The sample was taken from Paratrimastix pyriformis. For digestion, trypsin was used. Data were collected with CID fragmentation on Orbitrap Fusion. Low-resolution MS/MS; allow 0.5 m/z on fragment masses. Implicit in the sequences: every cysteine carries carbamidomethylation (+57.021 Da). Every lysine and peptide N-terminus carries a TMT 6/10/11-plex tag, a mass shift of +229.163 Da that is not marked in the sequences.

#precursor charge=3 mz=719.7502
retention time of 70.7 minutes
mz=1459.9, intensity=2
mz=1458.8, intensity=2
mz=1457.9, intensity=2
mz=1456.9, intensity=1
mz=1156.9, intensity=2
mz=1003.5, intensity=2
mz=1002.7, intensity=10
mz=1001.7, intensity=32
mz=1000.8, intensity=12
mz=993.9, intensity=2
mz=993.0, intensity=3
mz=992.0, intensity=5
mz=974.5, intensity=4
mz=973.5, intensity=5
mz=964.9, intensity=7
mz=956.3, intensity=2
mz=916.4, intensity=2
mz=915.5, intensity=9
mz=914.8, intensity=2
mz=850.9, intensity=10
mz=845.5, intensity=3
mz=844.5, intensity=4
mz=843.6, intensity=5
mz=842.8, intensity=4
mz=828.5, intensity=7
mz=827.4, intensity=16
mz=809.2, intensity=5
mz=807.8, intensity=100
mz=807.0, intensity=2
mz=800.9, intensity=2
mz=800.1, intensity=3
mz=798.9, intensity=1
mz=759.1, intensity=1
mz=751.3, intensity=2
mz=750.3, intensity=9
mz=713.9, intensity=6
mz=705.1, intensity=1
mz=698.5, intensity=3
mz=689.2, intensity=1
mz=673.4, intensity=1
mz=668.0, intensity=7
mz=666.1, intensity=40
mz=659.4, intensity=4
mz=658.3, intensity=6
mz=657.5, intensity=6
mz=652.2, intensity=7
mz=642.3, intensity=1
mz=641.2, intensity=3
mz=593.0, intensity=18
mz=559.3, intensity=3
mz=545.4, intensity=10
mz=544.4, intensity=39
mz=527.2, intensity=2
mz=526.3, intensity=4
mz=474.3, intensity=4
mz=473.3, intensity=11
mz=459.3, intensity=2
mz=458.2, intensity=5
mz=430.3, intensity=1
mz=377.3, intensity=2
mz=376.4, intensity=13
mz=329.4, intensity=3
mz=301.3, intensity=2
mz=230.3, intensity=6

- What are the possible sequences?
  VETVGEEKPADAPK
Match probability: 99%

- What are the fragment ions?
  a1 301.3
y1 376.4
y1 13C 377.3
b2 458.2
b2 13C 459.3
y2 473.3
y2 13C 474.3
y3-H2O 526.3
y3-H2O 13C 527.2
y3 544.4
y3 13C 545.4
b3 559.3
y7++ 593.0
b8++ 666.1
y10++ or b10++ 750.3
y11++ 800.1
b11++ 807.8
y6 827.4
y6 13C 828.5
b12++ 842.8
y12++ 850.9
y13++ 915.5
b7 973.5

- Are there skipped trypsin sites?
  Missed sites: 0.

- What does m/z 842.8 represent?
  The peak at m/z 842.8 comes from b12++, that is, the first 12 residues (VETVGEEKPADA), charge 2+.

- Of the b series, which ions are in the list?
  b2, b3, b7, b8, b11 and b12.